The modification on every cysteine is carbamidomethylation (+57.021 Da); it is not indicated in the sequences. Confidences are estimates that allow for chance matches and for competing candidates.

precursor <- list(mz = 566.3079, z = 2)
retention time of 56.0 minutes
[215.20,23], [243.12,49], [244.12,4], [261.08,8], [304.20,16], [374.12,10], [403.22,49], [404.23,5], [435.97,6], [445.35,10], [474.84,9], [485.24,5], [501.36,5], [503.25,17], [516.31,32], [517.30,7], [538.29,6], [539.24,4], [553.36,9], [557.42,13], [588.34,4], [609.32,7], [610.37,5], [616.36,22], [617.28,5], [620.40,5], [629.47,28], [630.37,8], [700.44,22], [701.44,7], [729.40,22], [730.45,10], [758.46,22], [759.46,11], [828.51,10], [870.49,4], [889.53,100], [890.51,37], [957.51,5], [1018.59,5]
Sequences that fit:
1) IEMELIVER (firm, 99%)
Monoisotopic mass: 1130.6005 Da; Mass error: +0.6 ppm; Matched intensity: 84%; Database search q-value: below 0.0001; Protein match: DNA-directed RNA polymerase subunit alpha (rpoA, A0A9X5R4P3); Taxon: Cutibacterium granulosum; Observed mass: 1130.601 Da
What each peak is:
215.20  a2
243.12  b2
304.20  y2
374.12  b3
403.22  y3
404.23  y3 M+1
445.35  y7(2+)
485.24  b4-H2O
503.25  b4
516.31  y4
517.30  y4 M+1
557.42  precursor-H2O(2+)
588.34  a5
616.36  b5
617.28  b5 M+1
629.47  y5
630.37  y5 M+1
729.40  b6
730.45  b6 M+1
758.46  y6
759.46  y6 M+1
828.51  b7
889.53  y7
890.51  y7 M+1
957.51  b8
1018.59  y8

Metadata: In terms of species, the sample is from Cutibacterium granulosum DSM 20700. Enzymatic digestion was performed using trypsin. Note that the data were acquired on Orbitrap Fusion Lumos with CID fragmentation. Fragment m/z values are accurate only to about 0.5.